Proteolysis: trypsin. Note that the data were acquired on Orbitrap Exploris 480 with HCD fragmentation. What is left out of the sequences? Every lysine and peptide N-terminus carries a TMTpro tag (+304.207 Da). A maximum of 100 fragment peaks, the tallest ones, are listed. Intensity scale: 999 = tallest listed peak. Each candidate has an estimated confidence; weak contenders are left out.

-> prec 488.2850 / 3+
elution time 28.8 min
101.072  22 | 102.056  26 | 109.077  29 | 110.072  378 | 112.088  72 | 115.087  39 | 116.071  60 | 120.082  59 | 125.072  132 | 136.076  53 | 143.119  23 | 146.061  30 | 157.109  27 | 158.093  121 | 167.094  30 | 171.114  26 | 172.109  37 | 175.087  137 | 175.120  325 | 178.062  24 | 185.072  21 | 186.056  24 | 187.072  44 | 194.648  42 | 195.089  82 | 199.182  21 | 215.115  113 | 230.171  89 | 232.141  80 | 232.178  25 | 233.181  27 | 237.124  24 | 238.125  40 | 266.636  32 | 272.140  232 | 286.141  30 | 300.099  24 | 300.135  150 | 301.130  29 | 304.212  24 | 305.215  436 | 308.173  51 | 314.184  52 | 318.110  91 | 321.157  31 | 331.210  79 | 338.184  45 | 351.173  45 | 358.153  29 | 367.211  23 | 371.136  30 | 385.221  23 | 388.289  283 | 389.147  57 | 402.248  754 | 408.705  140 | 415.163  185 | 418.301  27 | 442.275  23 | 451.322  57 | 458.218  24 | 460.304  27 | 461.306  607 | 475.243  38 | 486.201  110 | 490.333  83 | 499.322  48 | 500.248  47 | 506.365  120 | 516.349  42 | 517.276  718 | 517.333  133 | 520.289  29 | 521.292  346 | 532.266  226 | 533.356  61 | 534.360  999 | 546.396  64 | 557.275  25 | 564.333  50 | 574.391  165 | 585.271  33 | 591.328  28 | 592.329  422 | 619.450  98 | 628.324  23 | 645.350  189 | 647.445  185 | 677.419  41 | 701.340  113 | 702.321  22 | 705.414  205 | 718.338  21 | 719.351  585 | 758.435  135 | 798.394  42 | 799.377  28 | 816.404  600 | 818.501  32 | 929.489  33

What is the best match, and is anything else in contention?
TDAILLGHYR
Estimated confidence: 99%

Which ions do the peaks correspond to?
110.072 Imm-H; 112.088 Imm-R-NH3; 136.076 Imm-Y; 157.109 y1-H2O; 158.093 y1-NH3; 175.120 y1; 238.125 y3^2; 266.636 y4^2; 305.215 cleaved tag; 308.173 internal LGH; 321.157 y2-NH3; 338.184 y2; 358.153 internal GHY; 458.218 y3-NH3; 475.243 y3; 520.289 y9-H2O^2; 521.292 b2; 532.266 y4; 564.333 a3; 592.329 b3; 628.324 y5-NH3; 645.350 y5; 677.419 a4; 705.414 b4; 758.435 y6; 818.501 b5